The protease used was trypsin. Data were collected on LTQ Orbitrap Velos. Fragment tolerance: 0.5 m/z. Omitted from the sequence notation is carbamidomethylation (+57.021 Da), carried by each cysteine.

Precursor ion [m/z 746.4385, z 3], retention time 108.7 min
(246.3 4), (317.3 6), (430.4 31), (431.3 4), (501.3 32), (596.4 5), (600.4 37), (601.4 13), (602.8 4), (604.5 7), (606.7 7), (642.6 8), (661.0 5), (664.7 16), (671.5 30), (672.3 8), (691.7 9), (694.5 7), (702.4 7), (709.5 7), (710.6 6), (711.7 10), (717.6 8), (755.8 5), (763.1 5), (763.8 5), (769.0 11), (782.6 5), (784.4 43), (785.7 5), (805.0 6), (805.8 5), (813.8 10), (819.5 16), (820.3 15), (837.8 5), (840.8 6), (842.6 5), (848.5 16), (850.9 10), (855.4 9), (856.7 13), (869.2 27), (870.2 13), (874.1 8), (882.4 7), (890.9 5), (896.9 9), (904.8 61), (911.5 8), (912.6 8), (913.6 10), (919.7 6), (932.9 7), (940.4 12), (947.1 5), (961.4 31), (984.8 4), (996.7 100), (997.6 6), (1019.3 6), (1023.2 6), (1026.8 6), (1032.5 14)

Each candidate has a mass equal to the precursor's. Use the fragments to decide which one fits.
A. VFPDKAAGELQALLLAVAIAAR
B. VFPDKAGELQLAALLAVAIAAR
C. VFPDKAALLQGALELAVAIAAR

Final answer: C, VFPDKAALLQGALELAVAIAAR. Count the b and y ions that match: 14 for A, 14 for B and 18 for C.

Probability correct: 0.99
Marked peaks: 246.3 -> y2 | 317.3 -> y3 | 430.4 -> y4 | 501.3 -> y5 | 600.4 -> y6 | 671.5 -> y7 | 913.6 -> y9 | 1026.8 -> y10 | 664.7 -> y20^3 | 842.6 -> b8 | 819.5 -> b16^2 | 869.2 -> b17^2 | 904.8 -> b18^2 | 961.4 -> b19^2 | 1032.5 -> b21^2 | 784.4 -> b15^2 or y8 | 431.3 -> y4+i | 601.4 -> y6+i | 672.3 -> y7+i